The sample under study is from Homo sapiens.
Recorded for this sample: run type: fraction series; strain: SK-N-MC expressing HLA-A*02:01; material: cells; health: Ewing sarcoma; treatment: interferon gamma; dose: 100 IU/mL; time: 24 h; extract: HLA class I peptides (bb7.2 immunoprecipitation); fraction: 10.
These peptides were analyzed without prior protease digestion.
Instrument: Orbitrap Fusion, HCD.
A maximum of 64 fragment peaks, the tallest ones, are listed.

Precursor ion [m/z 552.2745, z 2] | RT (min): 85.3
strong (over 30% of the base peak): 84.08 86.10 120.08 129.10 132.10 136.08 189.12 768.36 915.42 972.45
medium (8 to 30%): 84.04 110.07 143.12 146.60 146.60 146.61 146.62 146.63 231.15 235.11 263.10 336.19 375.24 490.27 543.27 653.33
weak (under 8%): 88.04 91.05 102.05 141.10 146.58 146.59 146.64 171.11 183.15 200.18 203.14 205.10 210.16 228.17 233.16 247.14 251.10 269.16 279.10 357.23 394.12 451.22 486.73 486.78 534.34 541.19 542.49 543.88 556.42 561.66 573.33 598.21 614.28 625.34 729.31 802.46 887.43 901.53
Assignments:
86.10,imm L/I
120.08,imm F
84.08,imm K-NH3
132.10,y1
189.12,y2
915.42,b7
972.45,b8
768.36,b6
136.08,imm Y
653.33,b5
336.19,y3
490.27,b4
235.11,int FD-CO
375.24,b3
263.10,int FD
543.27,prec-H2O²⁺
541.19,int FDYD
486.73,b8²⁺
451.22,y4
279.10,int DY
394.12,int DYD
205.10,int FG
171.11,y2-H2O
251.10,int DY-CO
729.31,y6
614.28,y5
887.43,a7
200.18,a2
625.34,a5
357.23,b3-H2O
228.17,b2
210.16,b2-H2O
88.04,imm D
247.14,int VF
Sequence: KVFDYDFGL
Estimated confidence: 99%
Next best: nothing close
PTMs: none; Monoisotopic mass: 1102.5335 Da; Intensity explained: 72%; Backbone bonds with an ion: 7 of 8; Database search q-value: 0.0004; From protein: Multiple C2 and transmembrane domain-containing protein 1 (MCTP1, Q6DN14); Position in protein: 327-335; Species: Homo sapiens